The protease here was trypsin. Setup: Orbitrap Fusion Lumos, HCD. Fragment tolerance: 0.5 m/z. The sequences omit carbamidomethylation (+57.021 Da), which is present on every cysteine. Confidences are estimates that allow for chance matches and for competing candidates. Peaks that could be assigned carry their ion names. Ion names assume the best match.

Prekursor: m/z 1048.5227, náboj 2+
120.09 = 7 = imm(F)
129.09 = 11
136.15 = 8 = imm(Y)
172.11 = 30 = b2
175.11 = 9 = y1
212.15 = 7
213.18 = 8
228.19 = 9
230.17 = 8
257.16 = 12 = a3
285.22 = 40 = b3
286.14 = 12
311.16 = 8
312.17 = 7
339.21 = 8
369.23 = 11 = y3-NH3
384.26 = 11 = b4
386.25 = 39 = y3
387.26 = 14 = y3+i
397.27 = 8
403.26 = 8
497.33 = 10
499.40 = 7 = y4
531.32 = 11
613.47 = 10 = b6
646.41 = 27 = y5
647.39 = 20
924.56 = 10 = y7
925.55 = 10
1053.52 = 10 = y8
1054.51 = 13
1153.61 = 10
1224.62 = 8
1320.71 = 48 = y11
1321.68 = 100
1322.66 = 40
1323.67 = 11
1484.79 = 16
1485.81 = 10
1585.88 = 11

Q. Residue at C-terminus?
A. That is arginine (R).

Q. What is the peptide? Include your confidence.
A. GNIVQTYPAVEYDFIPNR
Assignment confidence: 0.99